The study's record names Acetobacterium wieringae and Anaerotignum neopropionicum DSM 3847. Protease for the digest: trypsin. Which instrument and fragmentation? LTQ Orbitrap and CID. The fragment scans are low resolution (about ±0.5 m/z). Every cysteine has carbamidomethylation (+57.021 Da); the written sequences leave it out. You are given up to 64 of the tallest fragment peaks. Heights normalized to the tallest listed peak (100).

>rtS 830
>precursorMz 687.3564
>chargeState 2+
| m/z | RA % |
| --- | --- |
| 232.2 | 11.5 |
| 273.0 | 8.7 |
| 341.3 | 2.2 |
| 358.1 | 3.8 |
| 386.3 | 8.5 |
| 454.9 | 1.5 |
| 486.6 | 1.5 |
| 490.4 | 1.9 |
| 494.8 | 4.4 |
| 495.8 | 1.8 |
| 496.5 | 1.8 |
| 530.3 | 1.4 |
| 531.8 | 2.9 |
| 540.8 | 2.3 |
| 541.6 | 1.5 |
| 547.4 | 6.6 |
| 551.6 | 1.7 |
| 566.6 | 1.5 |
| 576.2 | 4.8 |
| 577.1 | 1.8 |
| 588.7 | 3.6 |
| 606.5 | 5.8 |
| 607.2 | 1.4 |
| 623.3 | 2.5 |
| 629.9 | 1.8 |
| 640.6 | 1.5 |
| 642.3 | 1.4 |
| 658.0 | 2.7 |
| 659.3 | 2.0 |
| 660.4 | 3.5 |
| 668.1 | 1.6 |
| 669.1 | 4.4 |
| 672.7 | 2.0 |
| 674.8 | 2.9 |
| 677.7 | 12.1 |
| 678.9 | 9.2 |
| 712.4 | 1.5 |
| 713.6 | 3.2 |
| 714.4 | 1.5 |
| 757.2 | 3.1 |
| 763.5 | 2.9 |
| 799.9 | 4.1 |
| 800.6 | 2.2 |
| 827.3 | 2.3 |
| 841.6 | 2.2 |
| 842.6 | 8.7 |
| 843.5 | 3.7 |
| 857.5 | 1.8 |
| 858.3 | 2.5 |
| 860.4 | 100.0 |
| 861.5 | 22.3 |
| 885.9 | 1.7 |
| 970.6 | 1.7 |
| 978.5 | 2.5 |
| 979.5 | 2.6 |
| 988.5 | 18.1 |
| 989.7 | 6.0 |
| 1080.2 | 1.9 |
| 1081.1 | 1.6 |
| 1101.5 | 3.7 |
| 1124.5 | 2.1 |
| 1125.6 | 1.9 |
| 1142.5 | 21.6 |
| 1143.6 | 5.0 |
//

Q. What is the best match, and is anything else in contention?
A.
#1 SGQIKPSESLDGR (confidence 99%)

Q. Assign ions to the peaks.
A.
  232.2 y2
  273.0 b3
  358.1 a4
  386.3 b4
  494.8 y9++
  547.4 y5
  763.5 y7
  827.3 b8
  860.4 y8
  861.5 y8 isotope
  988.5 y9
  989.7 y9 isotope
  1101.5 y10
  1124.5 b11-H2O
  1142.5 b11
  1143.6 b11 isotope

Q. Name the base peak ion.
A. m/z 860.4 is due to y8, that is, the last 8 residues (PSESLDGR), charge 1+.

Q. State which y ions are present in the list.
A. y2, y5, y7, y8, y9 and y10.

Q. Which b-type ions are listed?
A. b3, b4, b8 and b11.